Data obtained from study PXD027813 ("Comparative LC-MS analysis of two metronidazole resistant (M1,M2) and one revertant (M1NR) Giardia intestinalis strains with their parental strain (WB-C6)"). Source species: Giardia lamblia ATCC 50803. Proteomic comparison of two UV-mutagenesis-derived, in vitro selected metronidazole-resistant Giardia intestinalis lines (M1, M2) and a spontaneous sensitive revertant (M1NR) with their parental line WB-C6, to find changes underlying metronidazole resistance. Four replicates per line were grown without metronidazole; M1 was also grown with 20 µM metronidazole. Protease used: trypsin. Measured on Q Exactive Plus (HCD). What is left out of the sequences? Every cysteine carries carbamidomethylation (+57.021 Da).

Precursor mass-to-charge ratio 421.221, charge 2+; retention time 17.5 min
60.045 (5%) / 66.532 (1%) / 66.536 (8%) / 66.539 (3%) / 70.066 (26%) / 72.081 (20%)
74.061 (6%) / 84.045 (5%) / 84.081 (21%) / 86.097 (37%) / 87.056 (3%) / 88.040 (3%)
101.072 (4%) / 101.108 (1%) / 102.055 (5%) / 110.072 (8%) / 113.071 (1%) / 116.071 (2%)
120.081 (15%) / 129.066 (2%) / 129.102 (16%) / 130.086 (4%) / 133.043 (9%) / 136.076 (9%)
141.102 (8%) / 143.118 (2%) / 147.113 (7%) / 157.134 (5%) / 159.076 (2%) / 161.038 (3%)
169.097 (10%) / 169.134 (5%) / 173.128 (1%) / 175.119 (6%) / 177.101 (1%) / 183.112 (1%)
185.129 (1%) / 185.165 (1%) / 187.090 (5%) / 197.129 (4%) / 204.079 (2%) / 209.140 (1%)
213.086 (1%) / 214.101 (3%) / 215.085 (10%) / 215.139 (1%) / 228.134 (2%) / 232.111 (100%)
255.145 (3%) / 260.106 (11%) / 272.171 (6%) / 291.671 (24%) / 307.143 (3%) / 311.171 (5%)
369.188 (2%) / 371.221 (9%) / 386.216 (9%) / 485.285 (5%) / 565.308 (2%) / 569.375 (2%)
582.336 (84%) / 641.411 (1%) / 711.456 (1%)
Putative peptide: CVPVNPR - 0.99
PTMs: only the fixed ones
Elemental formula: C35H60N12O10S
Share of listed intensity explained: 58%
Bonds covered: 5 of 6
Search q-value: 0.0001
Protein's organism: Giardia intestinalis
Precursor neutral mass: 840.427 Da
What each peak is:
60.045 (5%) <unassigned> / 66.532 (1%) <unassigned> / 66.536 (8%) <unassigned> / 66.539 (3%) <unassigned> / 70.066 (26%) <imm. P> / 72.081 (20%) <imm. V>
74.061 (6%) <unassigned> / 84.045 (5%) <unassigned> / 84.081 (21%) <unassigned> / 86.097 (37%) <unassigned> / 87.056 (3%) <imm. N> / 88.040 (3%) <unassigned>
101.072 (4%) <unassigned> / 101.108 (1%) <unassigned> / 102.055 (5%) <unassigned> / 110.072 (8%) <unassigned> / 113.071 (1%) <unassigned> / 116.071 (2%) <unassigned>
120.081 (15%) <unassigned> / 129.066 (2%) <unassigned> / 129.102 (16%) <unassigned> / 130.086 (4%) <unassigned> / 133.043 (9%) <a1> / 136.076 (9%) <unassigned>
141.102 (8%) <unassigned> / 143.118 (2%) <unassigned> / 147.113 (7%) <unassigned> / 157.134 (5%) <unassigned> / 159.076 (2%) <unassigned> / 161.038 (3%) <unassigned>
169.097 (10%) <unassigned> / 169.134 (5%) <VP-CO internal> / 173.128 (1%) <unassigned> / 175.119 (6%) <y1> / 177.101 (1%) <unassigned> / 183.112 (1%) <unassigned>
185.129 (1%) <unassigned> / 185.165 (1%) <unassigned> / 187.090 (5%) <unassigned> / 197.129 (4%) <VP internal> / 204.079 (2%) <unassigned> / 209.140 (1%) <unassigned>
213.086 (1%) <unassigned> / 214.101 (3%) <unassigned> / 215.085 (10%) <unassigned> / 215.139 (1%) <unassigned> / 228.134 (2%) <unassigned> / 232.111 (100%) <a2>
255.145 (3%) <y2-NH3> / 260.106 (11%) <b2> / 272.171 (6%) <y2> / 291.671 (24%) <y5++> / 307.143 (3%) <unassigned> / 311.171 (5%) <PVN internal>
369.188 (2%) <y3-NH3> / 371.221 (9%) <unassigned> / 386.216 (9%) <y3> / 485.285 (5%) <y4> / 565.308 (2%) <y5-NH3> / 569.375 (2%) <unassigned>
582.336 (84%) <y5> / 641.411 (1%) <unassigned> / 711.456 (1%) <unassigned>